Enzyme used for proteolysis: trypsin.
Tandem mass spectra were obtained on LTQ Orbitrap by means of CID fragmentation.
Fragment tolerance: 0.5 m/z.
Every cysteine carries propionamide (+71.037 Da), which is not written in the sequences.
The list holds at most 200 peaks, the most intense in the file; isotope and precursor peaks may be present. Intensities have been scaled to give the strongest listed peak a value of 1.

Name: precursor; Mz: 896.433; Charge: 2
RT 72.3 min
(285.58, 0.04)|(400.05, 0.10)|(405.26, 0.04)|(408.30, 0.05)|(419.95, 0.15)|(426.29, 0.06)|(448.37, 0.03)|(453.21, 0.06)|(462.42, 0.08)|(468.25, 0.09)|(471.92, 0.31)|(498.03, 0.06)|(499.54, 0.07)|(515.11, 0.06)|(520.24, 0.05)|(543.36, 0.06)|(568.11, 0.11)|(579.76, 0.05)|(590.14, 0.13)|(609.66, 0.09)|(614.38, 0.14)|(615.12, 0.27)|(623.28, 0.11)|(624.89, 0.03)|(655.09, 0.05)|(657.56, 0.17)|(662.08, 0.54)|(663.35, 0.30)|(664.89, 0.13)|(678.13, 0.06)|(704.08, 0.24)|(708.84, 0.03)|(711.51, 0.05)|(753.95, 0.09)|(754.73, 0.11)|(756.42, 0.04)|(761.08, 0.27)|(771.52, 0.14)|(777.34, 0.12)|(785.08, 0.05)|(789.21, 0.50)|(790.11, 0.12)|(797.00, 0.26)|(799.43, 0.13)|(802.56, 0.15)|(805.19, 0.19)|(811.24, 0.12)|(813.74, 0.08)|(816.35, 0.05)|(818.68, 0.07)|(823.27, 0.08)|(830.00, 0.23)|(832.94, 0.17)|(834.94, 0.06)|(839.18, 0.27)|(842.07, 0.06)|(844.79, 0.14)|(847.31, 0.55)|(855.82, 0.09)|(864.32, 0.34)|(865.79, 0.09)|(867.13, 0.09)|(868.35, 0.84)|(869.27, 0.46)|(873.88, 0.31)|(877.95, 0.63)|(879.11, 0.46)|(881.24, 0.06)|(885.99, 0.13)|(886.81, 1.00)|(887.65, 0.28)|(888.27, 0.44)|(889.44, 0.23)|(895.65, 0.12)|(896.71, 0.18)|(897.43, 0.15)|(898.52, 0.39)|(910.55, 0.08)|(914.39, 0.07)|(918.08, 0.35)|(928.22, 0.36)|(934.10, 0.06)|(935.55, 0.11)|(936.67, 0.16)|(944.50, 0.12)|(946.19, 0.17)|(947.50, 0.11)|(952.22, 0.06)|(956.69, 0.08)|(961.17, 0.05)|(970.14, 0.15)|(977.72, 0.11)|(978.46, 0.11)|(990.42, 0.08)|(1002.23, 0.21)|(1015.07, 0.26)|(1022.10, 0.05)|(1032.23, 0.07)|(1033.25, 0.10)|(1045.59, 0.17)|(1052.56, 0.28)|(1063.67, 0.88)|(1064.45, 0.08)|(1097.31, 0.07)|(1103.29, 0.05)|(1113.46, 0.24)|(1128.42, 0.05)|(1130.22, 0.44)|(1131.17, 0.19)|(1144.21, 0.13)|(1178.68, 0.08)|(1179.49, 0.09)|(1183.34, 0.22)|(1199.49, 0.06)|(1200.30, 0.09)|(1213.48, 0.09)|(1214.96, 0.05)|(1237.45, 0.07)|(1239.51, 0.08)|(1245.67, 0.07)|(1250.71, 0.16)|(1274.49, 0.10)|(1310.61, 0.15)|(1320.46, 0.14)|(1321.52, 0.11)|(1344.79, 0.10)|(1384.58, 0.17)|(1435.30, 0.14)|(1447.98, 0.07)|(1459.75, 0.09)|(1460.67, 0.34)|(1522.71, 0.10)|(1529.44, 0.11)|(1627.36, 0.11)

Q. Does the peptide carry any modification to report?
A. Nope.

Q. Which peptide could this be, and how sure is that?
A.
- DVAADAADKASDTIDSVK (99%)

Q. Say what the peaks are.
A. y6 662.08, y8 864.32, y13 1320.46, y14 1435.30, y16^2 789.21, b5 471.92, b10 928.22, b12 1130.22, b9-H2O 839.18, b16-NH3 1529.44, a6 515.11, precursor-NH3^2 888.27, b12+i 1131.17, y13+i 1321.52

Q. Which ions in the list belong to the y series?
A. y6, y8, y13, y14 and y16.

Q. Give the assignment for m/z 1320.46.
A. Assignment for m/z 1320.46: y13, i.e. the last 13 residues (AADKASDTIDSVK), charge 1+.